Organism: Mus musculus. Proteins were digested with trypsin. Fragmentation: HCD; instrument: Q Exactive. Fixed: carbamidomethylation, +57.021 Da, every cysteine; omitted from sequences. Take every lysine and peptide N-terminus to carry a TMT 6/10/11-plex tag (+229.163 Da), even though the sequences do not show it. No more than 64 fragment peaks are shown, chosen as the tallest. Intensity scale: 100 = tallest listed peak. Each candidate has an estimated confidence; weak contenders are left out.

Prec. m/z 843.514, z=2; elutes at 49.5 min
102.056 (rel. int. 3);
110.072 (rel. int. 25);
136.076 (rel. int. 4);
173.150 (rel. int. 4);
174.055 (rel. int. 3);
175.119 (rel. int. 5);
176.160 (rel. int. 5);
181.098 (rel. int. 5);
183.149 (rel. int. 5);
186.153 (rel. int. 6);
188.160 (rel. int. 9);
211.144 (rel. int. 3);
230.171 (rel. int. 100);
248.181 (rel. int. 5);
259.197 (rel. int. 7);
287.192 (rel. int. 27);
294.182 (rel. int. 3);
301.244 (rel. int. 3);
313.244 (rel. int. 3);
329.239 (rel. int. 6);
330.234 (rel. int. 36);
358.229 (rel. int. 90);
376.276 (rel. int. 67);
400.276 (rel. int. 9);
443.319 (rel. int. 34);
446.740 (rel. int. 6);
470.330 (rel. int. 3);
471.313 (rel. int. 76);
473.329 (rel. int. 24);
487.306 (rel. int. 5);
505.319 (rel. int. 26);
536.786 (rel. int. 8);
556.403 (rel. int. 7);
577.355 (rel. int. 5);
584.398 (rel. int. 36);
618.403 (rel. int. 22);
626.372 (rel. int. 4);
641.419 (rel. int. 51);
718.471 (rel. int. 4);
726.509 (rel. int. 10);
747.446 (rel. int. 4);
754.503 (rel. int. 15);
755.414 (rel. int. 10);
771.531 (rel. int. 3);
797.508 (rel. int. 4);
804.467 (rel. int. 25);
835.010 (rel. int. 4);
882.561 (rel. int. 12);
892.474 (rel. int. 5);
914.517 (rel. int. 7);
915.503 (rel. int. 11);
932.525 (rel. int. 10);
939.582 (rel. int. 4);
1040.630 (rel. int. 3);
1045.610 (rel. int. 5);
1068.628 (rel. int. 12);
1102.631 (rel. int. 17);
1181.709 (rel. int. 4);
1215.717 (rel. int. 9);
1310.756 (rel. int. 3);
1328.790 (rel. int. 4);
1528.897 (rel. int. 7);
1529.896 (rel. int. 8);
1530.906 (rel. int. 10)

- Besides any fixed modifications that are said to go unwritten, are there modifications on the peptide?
  Yes, as follows: deamidation on Q11.

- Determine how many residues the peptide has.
  12 amino acid residues.

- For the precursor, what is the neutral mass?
  By the relation M = (m/z − 1.00728) × 2, M is 1685.013 Da.

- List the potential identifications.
  1. GAILGIQGEIQ[Deamidated]K (prob. 99%)

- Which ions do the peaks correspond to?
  {"y1+": 376.276, "y2+": 505.319, "y3+": 618.403, "y4+": 747.446, "y5+": 804.467, "y6+": 932.525, "y7+": 1045.610, "y8+": 1102.631, "y9+": 1215.717, "y10+": 1328.790, "b1+": 287.192, "b2+": 358.229, "b3+": 471.313, "b4+": 584.398, "b5+": 641.419, "b6+": 754.503, "b7+": 882.561, "b8+": 939.582, "b9+": 1068.628, "b10+": 1181.709, "b11+": 1310.756, "y2-H2O+": 487.306, "y6-H2O+": 914.517, "y6-NH3+": 915.503, "a1+": 259.197, "a2+": 330.234, "a3+": 443.319, "a4+": 556.403, "a6+": 726.509, "a9+": 1040.630, "E immonium": 102.056, "whole tag": 230.171}

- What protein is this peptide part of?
  Alpha-actinin-3 (Actn3, O88990), residues 579 to 590.

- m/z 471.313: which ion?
  The ion at m/z 471.313 is b3+, corresponding to the first 3 residues (GAI), charge 1+.

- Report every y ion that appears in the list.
  y1, y2, y3, y4, y5, y6, y7, y8, y9 and y10.